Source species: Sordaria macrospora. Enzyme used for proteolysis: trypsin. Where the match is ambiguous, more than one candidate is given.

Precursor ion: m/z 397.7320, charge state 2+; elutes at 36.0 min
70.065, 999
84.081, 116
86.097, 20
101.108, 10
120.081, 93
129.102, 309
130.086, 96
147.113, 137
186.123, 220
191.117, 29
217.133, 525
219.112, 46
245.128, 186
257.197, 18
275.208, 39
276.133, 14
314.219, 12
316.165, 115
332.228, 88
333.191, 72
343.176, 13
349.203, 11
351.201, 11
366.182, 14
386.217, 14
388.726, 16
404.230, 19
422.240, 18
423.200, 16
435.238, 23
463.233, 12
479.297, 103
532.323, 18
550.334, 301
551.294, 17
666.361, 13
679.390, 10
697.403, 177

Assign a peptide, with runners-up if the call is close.
1. PFAFGKK (confidence 0.99)

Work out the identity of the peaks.
147.113	y1
275.208	y2
332.228	y3
479.297	y4
550.334	y5
697.403	y6
349.203	y6^2+
245.128	b2
316.165	b3
463.233	b4
129.102	y1-18
130.086	y1-17
257.197	y2-18
314.219	y3-18
217.133	a2
435.238	a4
388.726	precursor-18^2+
186.123	internal GK
191.117	internal FA-28
219.112	internal FA
276.133	internal AFG
333.191	internal FGK
366.182	internal FAF
404.230	internal AFGK
423.200	internal FAFG
70.065	immonium P
84.081	immonium K-17
101.108	immonium K
120.081	immonium F

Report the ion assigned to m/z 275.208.
The peak at m/z 275.208 comes from y2, that is, the last 2 residues (KK), charge 1+.

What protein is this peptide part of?
PH domain-containing protein (SMACR_00211, A0A8S9A1B3), residues 428 to 434.

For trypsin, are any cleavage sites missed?
Yes, 1: after K6.